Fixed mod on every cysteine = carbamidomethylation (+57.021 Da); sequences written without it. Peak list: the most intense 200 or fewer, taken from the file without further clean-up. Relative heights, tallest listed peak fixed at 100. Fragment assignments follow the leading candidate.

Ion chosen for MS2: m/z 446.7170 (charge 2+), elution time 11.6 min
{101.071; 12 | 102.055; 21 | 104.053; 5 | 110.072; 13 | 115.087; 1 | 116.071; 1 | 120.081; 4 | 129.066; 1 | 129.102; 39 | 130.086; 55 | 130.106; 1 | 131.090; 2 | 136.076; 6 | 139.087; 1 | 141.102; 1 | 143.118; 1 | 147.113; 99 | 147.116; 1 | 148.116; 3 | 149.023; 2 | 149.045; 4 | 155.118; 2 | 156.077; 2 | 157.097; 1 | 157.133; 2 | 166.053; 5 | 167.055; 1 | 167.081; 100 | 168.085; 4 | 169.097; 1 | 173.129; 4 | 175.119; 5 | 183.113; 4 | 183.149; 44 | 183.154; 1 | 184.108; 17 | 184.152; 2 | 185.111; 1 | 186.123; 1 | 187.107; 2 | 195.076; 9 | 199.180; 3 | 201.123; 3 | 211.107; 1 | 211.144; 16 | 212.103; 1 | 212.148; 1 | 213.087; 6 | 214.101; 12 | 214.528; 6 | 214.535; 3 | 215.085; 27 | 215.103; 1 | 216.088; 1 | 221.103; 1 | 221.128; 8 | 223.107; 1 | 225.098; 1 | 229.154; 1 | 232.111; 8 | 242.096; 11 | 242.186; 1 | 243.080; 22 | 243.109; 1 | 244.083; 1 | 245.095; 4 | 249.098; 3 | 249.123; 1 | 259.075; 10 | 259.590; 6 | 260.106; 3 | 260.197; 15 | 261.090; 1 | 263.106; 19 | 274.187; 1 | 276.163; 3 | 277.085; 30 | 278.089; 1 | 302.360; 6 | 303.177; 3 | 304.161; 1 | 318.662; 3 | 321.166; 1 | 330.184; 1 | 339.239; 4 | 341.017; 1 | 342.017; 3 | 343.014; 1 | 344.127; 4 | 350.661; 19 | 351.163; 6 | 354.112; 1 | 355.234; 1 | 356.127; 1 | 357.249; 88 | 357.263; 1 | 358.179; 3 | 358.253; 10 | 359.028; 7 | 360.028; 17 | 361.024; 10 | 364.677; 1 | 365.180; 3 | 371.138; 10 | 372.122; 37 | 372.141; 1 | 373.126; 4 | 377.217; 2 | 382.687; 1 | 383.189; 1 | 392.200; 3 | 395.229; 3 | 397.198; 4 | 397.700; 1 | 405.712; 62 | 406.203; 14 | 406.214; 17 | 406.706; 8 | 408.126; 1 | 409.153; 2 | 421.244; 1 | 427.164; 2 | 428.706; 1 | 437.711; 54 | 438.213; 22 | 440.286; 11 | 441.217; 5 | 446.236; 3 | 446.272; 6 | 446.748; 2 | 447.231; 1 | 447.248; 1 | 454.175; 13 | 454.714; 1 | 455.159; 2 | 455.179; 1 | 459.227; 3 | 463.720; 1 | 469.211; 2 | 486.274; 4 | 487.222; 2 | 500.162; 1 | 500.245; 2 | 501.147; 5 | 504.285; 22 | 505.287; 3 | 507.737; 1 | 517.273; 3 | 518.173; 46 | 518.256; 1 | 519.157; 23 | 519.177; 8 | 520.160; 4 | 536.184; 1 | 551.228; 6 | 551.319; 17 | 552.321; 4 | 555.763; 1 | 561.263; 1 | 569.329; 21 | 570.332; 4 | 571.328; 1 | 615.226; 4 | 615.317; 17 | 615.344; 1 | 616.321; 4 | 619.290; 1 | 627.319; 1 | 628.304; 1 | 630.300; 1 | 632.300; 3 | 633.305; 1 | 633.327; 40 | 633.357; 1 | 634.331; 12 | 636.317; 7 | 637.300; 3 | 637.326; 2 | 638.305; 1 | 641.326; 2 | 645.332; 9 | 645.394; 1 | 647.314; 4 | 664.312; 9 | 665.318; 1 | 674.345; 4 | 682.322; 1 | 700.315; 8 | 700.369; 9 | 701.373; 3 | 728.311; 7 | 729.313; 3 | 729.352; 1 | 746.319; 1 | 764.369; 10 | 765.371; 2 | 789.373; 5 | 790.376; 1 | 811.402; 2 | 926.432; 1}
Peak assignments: y(1) at 147.113 | y(2) at 260.197 | y(3) at 357.249 | y(4) at 504.285 | y(5) at 633.327 | y(6) at 764.369 | y(6)²⁺ at 382.687 | b(2) at 260.106 | b(4) at 536.184 | b(6) at 746.319 | y(1)-H2O at 129.102 | y(1)-NH3 at 130.086 | y(2)-H2O at 242.186 | y(3)-H2O at 339.239 | y(4)-CH4SO at 440.286 | y(4)-H2O at 486.274 | y(5)-CH4SO at 569.329 | y(5)-H2O at 615.317 | y(6)-CH4SO at 700.369 | b(2)-H2O at 242.096 | b(2)-NH3 at 243.080 | b(3)-H2O at 371.138 | b(3)-NH3 at 372.122 | b(4)-H2O at 518.173 | b(4)-NH3 at 519.157 | b(5)-H2O at 615.226 | b(6)-CH4SO at 682.322 | b(6)-H2O at 728.311 | a(1) at 101.071 | a(2) at 232.111 | precursor-H2O²⁺ at 437.711 | PI-CO internal at 183.149 | PI internal at 211.144 | M[+15.9949]P internal at 245.095 | EM[+15.9949]-H2O internal at 259.075 | ME internal at 261.090 | EM[+15.9949] internal at 277.085 | M[+15.9949]PI internal at 358.179 | MEM[+15.9949] internal at 408.126 | EM[+15.9949]PI internal at 487.222 | Imm-E at 102.055 | Imm-M at 104.053 | y(1)-H2O isotope at 130.106 | y(1)-NH3 isotope at 131.090 | y(1) isotope at 148.116 | PI-CO internal isotope at 184.152 | PI internal isotope at 212.148 | b(2)-NH3 isotope at 244.083 | EM[+15.9949] internal isotope at 278.089 | y(3) isotope at 358.253 | b(3)-H2O isotope at 372.141 | b(3)-NH3 isotope at 373.126 | y(6)²⁺ isotope at 383.189 | precursor-H2O²⁺ isotope at 438.213 | y(4) isotope at 505.287 | b(4)-H2O isotope at 519.177 | b(4)-NH3 isotope at 520.160 | y(5)-CH4SO isotope at 570.332 | y(5)-H2O isotope at 616.321 | y(5) isotope at 634.331 | y(6)-CH4SO isotope at 701.373 | b(6)-H2O isotope at 729.313 | y(6) isotope at 765.371
Candidate peptides:
1) QMEM[+15.9949]PIK - high, 99%
Modifications: oxidation on M4; Molecular formula: C37H65N9O12S2; Calculated monoisotopic mass: 891.4194 Da; Order not shown by the fragments: none

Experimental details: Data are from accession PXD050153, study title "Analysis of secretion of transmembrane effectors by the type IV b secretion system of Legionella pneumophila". The sample derives from Legionella pneumophila. The digest was prepared with trypsin. Data were collected with HCD fragmentation on Q Exactive.